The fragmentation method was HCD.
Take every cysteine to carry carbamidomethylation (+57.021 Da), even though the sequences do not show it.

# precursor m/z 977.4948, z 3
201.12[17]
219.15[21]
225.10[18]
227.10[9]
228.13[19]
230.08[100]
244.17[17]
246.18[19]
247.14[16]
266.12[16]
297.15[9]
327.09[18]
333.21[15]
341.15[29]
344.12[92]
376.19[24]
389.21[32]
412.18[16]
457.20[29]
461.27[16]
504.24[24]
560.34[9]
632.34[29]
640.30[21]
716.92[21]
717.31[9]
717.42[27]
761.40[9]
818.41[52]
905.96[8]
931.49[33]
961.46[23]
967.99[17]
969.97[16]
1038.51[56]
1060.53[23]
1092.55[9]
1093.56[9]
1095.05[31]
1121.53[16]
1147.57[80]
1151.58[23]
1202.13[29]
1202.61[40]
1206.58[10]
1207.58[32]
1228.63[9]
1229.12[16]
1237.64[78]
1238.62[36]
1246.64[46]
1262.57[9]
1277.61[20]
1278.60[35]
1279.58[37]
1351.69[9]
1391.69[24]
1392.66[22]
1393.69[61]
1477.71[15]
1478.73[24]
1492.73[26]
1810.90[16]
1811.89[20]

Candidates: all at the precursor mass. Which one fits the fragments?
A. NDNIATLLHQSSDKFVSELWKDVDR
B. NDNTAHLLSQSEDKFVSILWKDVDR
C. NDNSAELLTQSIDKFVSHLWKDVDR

Which one? A, NDNIATLLHQSSDKFVSELWKDVDR. Matched b and y ions by option: 21 for A, 7 for B and 7 for C.

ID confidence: secure
What each peak is:
219.15 → internal-FV-CO
228.13 → internal-NI
230.08 → b2
247.14 → internal-FV
266.12 → internal-HQ
327.09 → b3-NH3
344.12 → b3
389.21 → y3
457.20 → b4
504.24 → y4
632.34 → y5
761.40 → y12 2+
818.41 → y6
905.96 → y15 2+
931.49 → y7
961.46 → y16-NH3 2+
969.97 → y16 2+
1038.51 → y17 2+
1060.53 → y8
1095.05 → y18 2+
1147.57 → y9
1151.58 → y19 2+
1202.13 → y20 2+
1228.63 → y10-H2O
1229.12 → y21-NH3 2+
1237.64 → y21 2+
1246.64 → y10
1277.61 → b12-NH3
1392.66 → b13-NH3
1393.69 → y11
1810.90 → y15
1811.89 → y15 isotope